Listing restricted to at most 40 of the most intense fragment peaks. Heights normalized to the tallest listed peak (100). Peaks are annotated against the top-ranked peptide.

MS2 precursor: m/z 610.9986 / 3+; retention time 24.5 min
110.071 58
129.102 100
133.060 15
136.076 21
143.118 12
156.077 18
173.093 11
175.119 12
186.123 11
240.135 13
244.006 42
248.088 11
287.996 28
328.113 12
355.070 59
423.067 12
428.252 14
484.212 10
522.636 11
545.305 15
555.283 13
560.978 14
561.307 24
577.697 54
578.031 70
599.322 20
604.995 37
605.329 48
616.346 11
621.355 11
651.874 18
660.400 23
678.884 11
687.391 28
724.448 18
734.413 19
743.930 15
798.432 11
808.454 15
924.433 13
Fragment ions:
- y1 +N, 133.060
- y2 +D, 248.088
- y4 +HV, 484.212
- y10^2, 616.346
- y11^2 +A, 651.874
- y12^2 +A, 687.391
- y13^2 +L, 743.930
- y14^2 +E, 808.454
- b10^2, 561.307
- y12-17^2, 678.884
- b3-17, 328.113
- b13-17^2, 734.413
- precursor-18^3, 604.995
- precursor-17^3, 605.329
- imm. H, 110.071
Peptide: QSELAAHQKKILHVDN (confidence 99%)
Modified residues: none
Mass error: -0.4 ppm
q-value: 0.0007

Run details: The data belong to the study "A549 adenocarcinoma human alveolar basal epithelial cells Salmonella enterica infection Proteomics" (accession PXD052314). Species listed for the study: Escherichia coli and Homo sapiens. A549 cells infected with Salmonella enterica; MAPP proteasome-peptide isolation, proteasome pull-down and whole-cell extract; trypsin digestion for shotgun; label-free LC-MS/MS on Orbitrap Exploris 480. Recorded for this sample: strain: A549; material: cells. These peptides were analyzed without prior protease digestion. Data were collected with HCD fragmentation on Orbitrap Exploris 480.